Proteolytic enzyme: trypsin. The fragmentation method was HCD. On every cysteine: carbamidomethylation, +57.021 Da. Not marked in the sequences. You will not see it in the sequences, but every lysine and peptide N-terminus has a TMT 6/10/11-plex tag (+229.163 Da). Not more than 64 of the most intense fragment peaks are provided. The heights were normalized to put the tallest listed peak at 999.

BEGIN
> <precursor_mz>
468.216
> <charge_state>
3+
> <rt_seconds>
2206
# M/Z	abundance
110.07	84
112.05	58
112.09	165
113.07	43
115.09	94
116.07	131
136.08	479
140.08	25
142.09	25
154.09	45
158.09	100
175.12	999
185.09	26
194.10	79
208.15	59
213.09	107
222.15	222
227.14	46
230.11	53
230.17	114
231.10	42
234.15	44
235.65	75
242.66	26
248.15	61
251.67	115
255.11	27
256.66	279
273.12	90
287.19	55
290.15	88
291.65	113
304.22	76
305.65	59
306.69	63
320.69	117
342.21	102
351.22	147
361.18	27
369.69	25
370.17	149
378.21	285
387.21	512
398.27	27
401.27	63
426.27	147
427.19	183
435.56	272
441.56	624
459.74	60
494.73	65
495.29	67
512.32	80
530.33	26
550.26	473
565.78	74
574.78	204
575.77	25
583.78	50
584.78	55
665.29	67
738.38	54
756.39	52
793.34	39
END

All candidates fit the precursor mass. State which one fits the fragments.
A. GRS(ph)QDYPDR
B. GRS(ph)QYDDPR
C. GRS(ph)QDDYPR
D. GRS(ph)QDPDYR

A, namely GRS(ph)QDYPDR.

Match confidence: confident, 99%
Annotation: 112.09 Imm-R-NH3 | 136.08 Imm-Y | 158.09 y1-NH3 | 175.12 y1 | 185.09 int. PD-CO | 194.10 y3^2 | 213.09 int. PD | 222.15 b2^2 | 230.17 tag ion | 256.66 b3-H3PO4^2 | 273.12 y2-NH3 | 287.19 b1 | 290.15 y2 | 305.65 b3^2 | 320.69 b4-H3PO4^2 | 370.17 y3-NH3 | 378.21 b5-H3PO4^2 | 426.27 b2-NH3 | 427.19 b5^2 | 435.56 parent-H3PO4^3 | 459.74 b6-H3PO4^2 | 512.32 b3-H3PO4 | 550.26 y4 | 565.78 b8-H3PO4^2 | 665.29 y5 | 793.34 y6